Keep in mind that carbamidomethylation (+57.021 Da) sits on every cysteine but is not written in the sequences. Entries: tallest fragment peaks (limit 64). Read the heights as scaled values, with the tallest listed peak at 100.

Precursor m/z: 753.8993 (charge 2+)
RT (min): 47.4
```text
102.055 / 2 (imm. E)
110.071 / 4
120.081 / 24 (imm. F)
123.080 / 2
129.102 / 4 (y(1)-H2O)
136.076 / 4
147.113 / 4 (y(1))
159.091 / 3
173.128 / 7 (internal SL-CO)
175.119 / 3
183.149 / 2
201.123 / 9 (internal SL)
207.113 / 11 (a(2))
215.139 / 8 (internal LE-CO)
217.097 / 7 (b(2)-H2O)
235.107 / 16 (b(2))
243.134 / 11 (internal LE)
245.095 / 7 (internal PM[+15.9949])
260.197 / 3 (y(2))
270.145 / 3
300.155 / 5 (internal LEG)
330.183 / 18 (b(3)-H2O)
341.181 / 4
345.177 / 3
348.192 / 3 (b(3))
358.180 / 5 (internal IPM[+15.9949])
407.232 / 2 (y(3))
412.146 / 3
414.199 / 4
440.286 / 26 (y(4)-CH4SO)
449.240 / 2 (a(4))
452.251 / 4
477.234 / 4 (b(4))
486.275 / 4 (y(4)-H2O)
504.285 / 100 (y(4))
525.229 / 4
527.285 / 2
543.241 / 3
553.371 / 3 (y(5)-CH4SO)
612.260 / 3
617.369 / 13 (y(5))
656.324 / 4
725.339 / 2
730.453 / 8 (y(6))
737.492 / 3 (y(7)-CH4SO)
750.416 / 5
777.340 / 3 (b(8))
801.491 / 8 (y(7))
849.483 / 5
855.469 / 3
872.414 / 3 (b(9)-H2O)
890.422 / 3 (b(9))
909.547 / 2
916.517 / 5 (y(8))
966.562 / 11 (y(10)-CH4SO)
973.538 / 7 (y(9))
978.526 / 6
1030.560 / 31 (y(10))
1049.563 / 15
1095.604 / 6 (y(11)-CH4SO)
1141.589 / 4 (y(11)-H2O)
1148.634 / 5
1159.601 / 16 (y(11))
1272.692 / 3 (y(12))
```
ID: FSLEGGDALIPM[+15.9949]LK (prob. 99%)
Modified residues: oxidation on M12
Chemical formula: C68H111N15O21S
Calculated mass: 1505.7800 Da
Mass error: +2.7 ppm
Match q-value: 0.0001
Measured neutral mass: 1505.784 Da
Stretches of unproven order: F1-S2

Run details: Digestion of the proteins employed trypsin. Precursors were fragmented using HCD; instrument: Orbitrap Exploris 480.